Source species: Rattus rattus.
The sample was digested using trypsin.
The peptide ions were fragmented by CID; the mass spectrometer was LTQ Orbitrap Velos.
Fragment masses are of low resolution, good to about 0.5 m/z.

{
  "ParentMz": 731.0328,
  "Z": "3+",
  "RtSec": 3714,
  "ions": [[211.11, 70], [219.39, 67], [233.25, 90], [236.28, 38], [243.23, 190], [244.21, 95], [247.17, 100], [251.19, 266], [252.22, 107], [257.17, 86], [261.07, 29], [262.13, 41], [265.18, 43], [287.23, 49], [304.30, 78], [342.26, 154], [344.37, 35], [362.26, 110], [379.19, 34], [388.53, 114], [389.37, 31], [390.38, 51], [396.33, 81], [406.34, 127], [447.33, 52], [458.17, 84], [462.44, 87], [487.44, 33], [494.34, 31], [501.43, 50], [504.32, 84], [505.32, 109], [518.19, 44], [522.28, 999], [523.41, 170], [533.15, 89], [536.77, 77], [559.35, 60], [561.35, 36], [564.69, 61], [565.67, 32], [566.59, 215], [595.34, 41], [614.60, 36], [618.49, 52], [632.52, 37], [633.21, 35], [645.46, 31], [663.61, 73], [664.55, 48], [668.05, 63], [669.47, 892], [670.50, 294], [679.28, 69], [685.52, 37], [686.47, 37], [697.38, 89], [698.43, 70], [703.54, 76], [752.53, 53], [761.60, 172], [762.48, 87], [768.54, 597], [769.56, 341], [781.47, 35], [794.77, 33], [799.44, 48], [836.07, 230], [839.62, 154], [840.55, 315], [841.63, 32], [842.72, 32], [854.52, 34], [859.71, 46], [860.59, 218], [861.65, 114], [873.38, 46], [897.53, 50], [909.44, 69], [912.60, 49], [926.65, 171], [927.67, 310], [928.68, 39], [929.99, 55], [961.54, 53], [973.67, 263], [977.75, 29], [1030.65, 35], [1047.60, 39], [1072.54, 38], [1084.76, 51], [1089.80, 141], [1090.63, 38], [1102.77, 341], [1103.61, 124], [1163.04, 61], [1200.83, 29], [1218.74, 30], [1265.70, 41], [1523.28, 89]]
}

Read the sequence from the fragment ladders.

The precursor's neutral mass is 2190.077 Da, given m/z 731.0328 and charge 3+.

y series, C-terminal end first, starting from the mass of water plus a proton (19.018):
y2 304.30: +285.28 = a gap (could be E + R, or V + W, in either order)
y ion 522.28: +217.98 = a gap (could be A + F, or A + M(+15.99), or M + S, in either order)
y ion 669.47: +147.19 = F
y ion 768.54: +99.07 = V
y ion 839.62: +71.08 = A
y ion 926.65: +87.03 = S
y ion 1089.80: +163.15 = Y
y ion 1218.74: +128.94 = E
Remaining mass between the last y ion and MH+: 972.34 = a stretch that the mass alone does not identify

b series from the N-terminal end, starting value H+ (1.007):
b1 406.34: +405.33 = T with the terminal +304.21
b3 632.52: +226.18 = a gap (could be E + P, or L/I + L/I, in either order)
b4 761.60: +129.08 = E
b5 860.59: +98.99 = V
b6 973.67: +113.08 = L/I
b7 1102.77: +129.10 = E

These steps get as far as [iTRAQ8plex]-T<gap 226.18>EVLEYSAVF<gap 217.98><gap 285.28>, leaving the gaps open. Read L as L or I.

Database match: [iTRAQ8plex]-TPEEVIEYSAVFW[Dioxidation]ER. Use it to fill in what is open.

PE accounts for the 226.18 gap (calc. 226.095).
W[Dioxidation] accounts for the 217.98 gap (calc. 218.069).
ER accounts for the 285.28 gap (calc. 285.144).
The whole peptide comes to 2190.079 Da, against 2190.077 measured.

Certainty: 0.90
Fragment matches: y_2 at 304.30 | b_1 at 406.34 | y_3-H2O at 504.32 | y_3-NH3 at 505.32 | y_3 at 522.28 | y_3 iso1 at 523.41 | b_3-H2O at 614.60 | b_3 at 632.52 | b_9-H2O++ at 668.05 | y_4 at 669.47 | y_4 iso1 at 670.50 | b_10-H2O++ at 703.54 | b_4 at 761.60 | b_4 iso1 at 762.48 | y_5 at 768.54 | y_5 iso1 at 769.56 | y_6 at 839.62 | b_5 at 860.59 | b_5 iso1 at 861.65 | y_7 at 926.65 | b_6 at 973.67 | b_7-H2O at 1084.76 | y_8 at 1089.80 | y_8 iso1 at 1090.63 | b_7 at 1102.77 | b_7 iso1 at 1103.61 | y_9 at 1218.74